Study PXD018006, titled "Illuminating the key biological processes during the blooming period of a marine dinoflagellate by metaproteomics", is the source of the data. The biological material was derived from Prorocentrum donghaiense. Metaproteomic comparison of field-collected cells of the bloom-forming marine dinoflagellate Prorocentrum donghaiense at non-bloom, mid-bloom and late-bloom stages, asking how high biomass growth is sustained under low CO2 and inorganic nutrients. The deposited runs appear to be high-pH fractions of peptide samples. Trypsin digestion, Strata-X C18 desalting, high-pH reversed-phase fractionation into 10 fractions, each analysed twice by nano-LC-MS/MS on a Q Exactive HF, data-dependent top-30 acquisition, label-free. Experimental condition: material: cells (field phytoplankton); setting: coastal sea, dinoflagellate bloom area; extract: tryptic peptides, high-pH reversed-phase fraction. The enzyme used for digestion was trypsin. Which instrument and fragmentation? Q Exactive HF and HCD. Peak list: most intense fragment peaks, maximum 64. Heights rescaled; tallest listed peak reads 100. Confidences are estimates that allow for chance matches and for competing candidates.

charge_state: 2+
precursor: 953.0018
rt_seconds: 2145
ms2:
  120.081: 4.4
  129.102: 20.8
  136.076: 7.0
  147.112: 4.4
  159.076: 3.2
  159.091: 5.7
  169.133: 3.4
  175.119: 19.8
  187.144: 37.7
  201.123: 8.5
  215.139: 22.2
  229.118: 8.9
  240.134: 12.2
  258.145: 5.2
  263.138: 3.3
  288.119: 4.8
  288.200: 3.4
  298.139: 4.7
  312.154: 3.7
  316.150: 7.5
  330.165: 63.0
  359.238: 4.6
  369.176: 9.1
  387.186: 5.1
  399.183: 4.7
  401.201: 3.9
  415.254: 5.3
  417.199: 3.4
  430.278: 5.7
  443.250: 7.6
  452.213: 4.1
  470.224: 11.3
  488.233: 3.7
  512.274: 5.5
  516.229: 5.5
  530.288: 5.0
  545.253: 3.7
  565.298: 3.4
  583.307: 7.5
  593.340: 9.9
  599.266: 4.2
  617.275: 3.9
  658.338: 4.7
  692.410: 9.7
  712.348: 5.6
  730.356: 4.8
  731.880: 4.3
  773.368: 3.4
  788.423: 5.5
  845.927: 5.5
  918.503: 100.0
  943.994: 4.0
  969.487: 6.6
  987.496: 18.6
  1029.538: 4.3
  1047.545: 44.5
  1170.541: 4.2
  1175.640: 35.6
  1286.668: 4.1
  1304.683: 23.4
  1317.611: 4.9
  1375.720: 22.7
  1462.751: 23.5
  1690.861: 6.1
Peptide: TIDLSAEKEPEVYAAIR
Confidence: confident, 99%
PTMs: none
Error: -0.0 ppm
Matched intensity: 85%
Bond coverage: 14 of 16
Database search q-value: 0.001
Protein match: phosphoenolpyruvate carboxykinase (ATP) (PCOR1329_LOCUS44333, A0ABN9U277)
Position in protein: 279-295
Observed mass: 1903.989 Da
Order not fixed by the main ion series: T1-I2, P10-E11
Fragment annotation: 175.119 y(1) | 288.200 y(2) | 359.238 y(3) | 430.278 y(4) | 593.340 y(5) | 692.410 y(6) | 918.503 y(8) | 1047.545 y(9) | 1175.640 y(10) | 1304.683 y(11) | 1375.720 y(12) | 1462.751 y(13) | 731.880 y(13)(2+) | 788.423 y(14)(2+) | 1690.861 y(15) | 845.927 y(15)(2+) | 215.139 b(2) | 330.165 b(3) | 443.250 b(4) | 730.356 b(7) | 987.496 b(9) | 1029.538 y(9)-H2O | 1286.668 y(11)-H2O | 312.154 b(3)-H2O | 512.274 b(5)-H2O | 583.307 b(6)-H2O | 712.348 b(7)-H2O | 969.487 b(9)-H2O | 187.144 a(2) | 415.254 a(4) | 943.994 parent-H2O(2+) | 159.076 internal-SA | 201.123 internal-LS | 229.118 internal-ID | 240.134 internal-EK-H2O | 258.145 internal-EK | 263.138 internal-VY | 288.119 internal-SAE | 298.139 internal-DLS-H2O | 316.150 internal-DLS | 369.176 internal-EKE-H2O | 387.186 internal-EKE | 401.201 internal-LSAE | 136.076 imm. Y